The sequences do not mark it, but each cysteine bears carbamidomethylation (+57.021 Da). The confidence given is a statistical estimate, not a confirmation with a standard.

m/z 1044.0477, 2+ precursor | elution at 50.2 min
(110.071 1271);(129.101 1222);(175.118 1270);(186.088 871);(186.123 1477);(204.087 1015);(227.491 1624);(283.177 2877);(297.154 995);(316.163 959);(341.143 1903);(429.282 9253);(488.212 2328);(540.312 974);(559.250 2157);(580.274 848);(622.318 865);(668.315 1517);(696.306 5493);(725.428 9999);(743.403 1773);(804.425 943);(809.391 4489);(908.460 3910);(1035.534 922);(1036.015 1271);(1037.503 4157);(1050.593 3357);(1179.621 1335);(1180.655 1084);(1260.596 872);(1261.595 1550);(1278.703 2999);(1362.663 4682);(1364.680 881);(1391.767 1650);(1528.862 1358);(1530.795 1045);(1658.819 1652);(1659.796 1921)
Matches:
  (ac)-SNPFAHLVEPLDPAQPGKK [0.99]
Calculated monoisotopic mass: 2086.0847 Da | Error: -1.9 ppm | Bond coverage: 9 of 18 | Source protein: Cytoplasmic aconitate hydratase (ACO1, Q0VCU1) | Taxon: Bos taurus | Observed mass: 2086.081 Da | Residues the ladder does not order: S1-P3, P10-D12, P13-Q15, P16-K19
Annotation:
* 110.071 = imm(H)
* 129.101 = y1-H2O
* 186.123 = int. GK
* 283.177 = int. PGK
* 297.154 = int. PAQ
* 316.163 = int. PFA
* 341.143 = b3
* 429.282 = y4
* 488.212 = b4
* 540.312 = y5-NH3
* 559.250 = b5
* 622.318 = int. PLDPAQ
* 668.315 = a6
* 696.306 = b6
* 725.428 = y7
* 809.391 = b7
* 908.460 = b8
* 1035.534 = precursor-NH3^2
* 1037.503 = b9
* 1050.593 = y10
* 1278.703 = y12
* 1362.663 = b12
* 1658.819 = b15

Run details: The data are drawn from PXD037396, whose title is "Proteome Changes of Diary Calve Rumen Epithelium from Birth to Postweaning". Species of origin: Bos taurus. Sample details: strain: Holstein; material: rumen epithelium. Proteins were subjected to digestion with trypsin. The mass spectrometer used was Q Exactive HF, with HCD as the fragmentation method.